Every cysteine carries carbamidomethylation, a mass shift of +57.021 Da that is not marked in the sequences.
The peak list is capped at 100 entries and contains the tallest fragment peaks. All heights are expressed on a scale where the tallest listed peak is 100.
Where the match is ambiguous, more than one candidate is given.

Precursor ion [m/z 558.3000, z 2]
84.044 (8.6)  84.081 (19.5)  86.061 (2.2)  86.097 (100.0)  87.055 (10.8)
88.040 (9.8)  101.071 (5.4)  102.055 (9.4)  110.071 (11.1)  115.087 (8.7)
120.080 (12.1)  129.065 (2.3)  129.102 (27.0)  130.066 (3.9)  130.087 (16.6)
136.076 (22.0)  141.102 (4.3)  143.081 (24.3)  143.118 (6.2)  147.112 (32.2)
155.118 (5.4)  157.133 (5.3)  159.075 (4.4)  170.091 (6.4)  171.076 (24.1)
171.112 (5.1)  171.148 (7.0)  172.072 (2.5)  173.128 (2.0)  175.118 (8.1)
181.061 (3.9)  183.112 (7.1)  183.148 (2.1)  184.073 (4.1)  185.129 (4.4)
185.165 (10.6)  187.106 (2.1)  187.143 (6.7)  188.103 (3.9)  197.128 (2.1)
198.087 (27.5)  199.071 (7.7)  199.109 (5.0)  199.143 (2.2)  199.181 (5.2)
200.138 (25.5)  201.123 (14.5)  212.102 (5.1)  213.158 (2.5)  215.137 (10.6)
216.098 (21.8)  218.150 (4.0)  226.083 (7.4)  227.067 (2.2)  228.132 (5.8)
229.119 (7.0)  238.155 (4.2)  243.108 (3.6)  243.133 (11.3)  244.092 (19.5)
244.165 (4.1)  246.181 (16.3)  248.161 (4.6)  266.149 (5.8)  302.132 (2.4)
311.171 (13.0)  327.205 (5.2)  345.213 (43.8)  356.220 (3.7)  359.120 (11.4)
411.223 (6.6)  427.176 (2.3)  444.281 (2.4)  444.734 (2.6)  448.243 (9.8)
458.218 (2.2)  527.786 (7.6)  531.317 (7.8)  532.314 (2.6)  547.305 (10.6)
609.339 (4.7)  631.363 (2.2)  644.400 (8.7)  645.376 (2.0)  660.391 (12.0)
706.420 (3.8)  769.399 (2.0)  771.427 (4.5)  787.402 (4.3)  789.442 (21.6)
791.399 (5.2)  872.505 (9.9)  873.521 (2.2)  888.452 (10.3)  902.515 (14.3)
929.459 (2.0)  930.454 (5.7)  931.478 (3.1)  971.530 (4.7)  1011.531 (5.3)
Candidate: NEDILSVPTK (0.99)
Calculated monoisotopic mass: 1114.5870 Da | Cleavages seen: 8 of 9 | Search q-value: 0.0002 | Taxon: Saccharomyces cerevisiae | Measured neutral mass: 1114.585 Da | Residues the ladder does not order: N1-E2
Ions assigned: 147.112: y1, 248.161: y2, 345.213: y3, 444.281: y4, 531.317: y5, 644.400: y6, 872.505: y8, 244.092: b2, 359.120: b3, 129.102: y1-H2O, 130.087: y1-NH3, 327.205: y3-H2O, 226.083: b2-H2O, 227.067: b2-NH3, 87.055: a1, 216.098: a2, 84.044: immonium E-H2O, 84.081: immonium K-NH3, 86.097: immonium L/I, 88.040: immonium D, 102.055: immonium E

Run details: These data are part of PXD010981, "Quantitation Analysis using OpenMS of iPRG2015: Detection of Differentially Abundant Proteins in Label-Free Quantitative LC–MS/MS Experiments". Source species: Saccharomyces cerevisiae. Benchmark study testing how statistical analysis affects the detection of differentially abundant proteins in label-free LC-MS/MS. Four samples with a constant yeast tryptic digest background were spiked with six proteins at different known amounts, and each sample was analysed in three acquisitions. This project holds the OpenMS analysis exported to mzTab. Experimental condition: strain: S288c (ATCC 204508); material: tryptic digest of whole cells with spiked-in protein digests; spike-in mixture: sample 1. Cleavage enzyme: trypsin. How were the spectra acquired? On Q Exactive, using HCD.